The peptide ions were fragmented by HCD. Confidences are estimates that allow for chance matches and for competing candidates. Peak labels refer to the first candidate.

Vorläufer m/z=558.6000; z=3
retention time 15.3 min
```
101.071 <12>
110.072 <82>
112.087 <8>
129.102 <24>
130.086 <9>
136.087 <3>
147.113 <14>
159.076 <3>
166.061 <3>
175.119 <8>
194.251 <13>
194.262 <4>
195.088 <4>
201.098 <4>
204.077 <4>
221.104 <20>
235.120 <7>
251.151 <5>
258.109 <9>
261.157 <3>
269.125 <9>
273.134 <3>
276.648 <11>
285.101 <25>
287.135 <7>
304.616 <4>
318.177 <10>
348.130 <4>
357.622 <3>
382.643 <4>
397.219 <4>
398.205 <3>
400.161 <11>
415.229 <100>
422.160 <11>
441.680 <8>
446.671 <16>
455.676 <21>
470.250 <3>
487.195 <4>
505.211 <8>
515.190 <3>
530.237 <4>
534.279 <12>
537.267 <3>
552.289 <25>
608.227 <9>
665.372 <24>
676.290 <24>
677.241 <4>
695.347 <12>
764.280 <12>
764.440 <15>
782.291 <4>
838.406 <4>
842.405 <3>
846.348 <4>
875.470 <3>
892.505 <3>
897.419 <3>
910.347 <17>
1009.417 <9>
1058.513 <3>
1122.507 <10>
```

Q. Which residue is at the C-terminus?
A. That is lysine (K).

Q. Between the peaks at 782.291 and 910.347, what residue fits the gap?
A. Measured gap 128.056 versus residue mass 128.059: a match to glutamine (Q).

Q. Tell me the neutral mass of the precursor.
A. By the relation M = (m/z − 1.00728) × 3, M is 1672.778 Da.

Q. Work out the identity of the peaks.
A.
147.113,y1 +K
261.157,y2 +N
318.177,y3 +G
415.229,y4 +P
552.289,y5 +H
276.648,y5(2+)
665.372,y6 +L
764.440,y7 +V
892.505,y8 +Q
695.347,y13(2+)
285.101,b2 +M(ox)H
422.160,b3 +H
608.227,b5 +GE
304.616,b5(2+)
348.130,b6(2+) +S
782.291,b7 +S
910.347,b8 +Q
455.676,b8(2+)
1009.417,b9 +V
505.211,b9(2+)
1122.507,b10 +L
129.102,y1-18
130.086,y1-17
397.219,y4-18
398.205,y4-17
875.470,y8-17
221.104,b2-64
677.241,b6-18
764.280,b7-18
382.643,b7-18(2+)
846.348,b8-64
446.671,b8-18(2+)
537.267,prec-64(3+)
195.088,internal HG
235.120,internal HP
251.151,internal LH
269.125,internal PGN
101.071,imm. Q
110.072,imm. H

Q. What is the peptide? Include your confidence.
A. M(ox)HHGESSQVLHPGNK
Estimated probability: 99%

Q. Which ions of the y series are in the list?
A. y1, y2, y3, y4, y5, y6, y7, y8 and y13.

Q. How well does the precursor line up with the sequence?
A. Error +2.5 ppm vs. calculated m/z 558.5986.

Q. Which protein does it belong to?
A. Alpha-1B-glycoprotein (A1BG, P04217), residues 213 to 227.

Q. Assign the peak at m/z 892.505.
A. The annotation at m/z 892.505 is y8, which stands for the last 8 residues (QVLHPGNK), charge 1+.